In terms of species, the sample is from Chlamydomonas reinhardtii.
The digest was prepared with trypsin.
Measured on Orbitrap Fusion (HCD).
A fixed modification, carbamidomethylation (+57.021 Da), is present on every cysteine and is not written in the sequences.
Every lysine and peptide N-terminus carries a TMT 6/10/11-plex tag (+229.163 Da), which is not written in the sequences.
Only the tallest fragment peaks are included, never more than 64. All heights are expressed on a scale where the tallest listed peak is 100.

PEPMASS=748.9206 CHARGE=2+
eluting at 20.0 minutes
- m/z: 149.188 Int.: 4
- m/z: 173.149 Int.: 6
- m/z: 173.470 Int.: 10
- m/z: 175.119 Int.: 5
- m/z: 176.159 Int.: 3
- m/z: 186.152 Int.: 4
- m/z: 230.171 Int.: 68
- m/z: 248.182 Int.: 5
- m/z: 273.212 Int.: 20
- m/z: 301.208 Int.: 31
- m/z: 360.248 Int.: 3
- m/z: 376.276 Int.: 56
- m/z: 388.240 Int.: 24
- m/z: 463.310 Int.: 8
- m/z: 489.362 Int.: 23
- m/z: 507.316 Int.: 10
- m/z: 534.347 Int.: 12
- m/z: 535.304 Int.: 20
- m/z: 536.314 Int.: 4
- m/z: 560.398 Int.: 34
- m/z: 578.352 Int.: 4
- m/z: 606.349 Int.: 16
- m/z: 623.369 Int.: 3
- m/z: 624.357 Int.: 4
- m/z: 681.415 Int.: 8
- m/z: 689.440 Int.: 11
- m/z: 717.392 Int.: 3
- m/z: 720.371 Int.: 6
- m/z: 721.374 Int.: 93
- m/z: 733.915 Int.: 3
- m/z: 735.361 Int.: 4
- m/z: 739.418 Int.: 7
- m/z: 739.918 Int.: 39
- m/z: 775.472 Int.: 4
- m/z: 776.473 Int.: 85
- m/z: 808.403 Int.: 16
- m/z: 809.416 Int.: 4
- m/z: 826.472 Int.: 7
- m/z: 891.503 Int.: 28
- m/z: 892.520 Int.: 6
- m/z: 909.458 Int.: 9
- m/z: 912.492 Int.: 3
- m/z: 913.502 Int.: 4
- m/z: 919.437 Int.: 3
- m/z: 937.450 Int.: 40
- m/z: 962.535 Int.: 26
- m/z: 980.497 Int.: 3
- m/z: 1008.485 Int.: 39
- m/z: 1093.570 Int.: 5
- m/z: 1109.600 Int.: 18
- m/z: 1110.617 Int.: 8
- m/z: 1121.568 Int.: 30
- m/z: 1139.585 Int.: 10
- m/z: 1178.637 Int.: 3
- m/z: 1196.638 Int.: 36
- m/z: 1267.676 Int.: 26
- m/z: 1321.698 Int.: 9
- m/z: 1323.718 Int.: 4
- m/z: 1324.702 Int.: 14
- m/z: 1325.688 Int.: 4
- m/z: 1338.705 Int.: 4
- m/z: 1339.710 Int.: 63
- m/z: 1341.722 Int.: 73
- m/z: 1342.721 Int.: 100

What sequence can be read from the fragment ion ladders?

From precursor m/z 748.9206 and charge 2+, the neutral mass comes to 1495.827 Da.

Reading the y ions from the C-terminus, with water plus a proton (19.018) as the start:
y1 376.276: +357.258 = K(+229.16)
y2 489.362: +113.086 = L/I
y3 560.398: +71.036 = A
y4 689.440: +129.042 = E
y5 776.473: +87.033 = S
y6 891.503: +115.030 = D
y7 962.535: +71.032 = A
y8 1109.600: +147.065 = F
y9 1196.638: +87.038 = S
MH+ minus the last y ion: 300.20 = A with the terminal +229.16

Start at 1.007 (a proton) and follow the b series from the N-terminus:
b1 301.208: +300.201 = A with the terminal +229.16
b2 388.240: +87.032 = S
b3 535.304: +147.064 = F
b4 606.349: +71.045 = A
b5 721.374: +115.025 = D
b6 808.403: +87.029 = S
b7 937.450: +129.047 = E
b8 1008.485: +71.035 = A
b9 1121.568: +113.083 = L/I
Gap from the last b ion to MH+ - H2O: 357.26 = K(+229.16)

The peptide comes out as ASFADSEALK, calculated mass 1495.829 Da. The steps do not tell L from I, so the letters chosen there are not shown by the ladders.

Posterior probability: 99%
Peak labels:
230.17: whole tag
273.21: a1
301.21: b1
360.25: a2
376.28: y1
388.24: b2
489.36: y2
507.32: a3
535.30: b3
560.40: y3
578.35: a4
606.35: b4
689.44: y4
721.37: b5
739.92: precursor-H2O++
776.47: y5
808.40: b6
891.50: y6
909.46: a7
919.44: b7-H2O
937.45: b7
962.54: y7
980.50: a8
1008.49: b8
1093.57: a9
1109.60: y8
1121.57: b9
1178.64: y9-H2O
1196.64: y9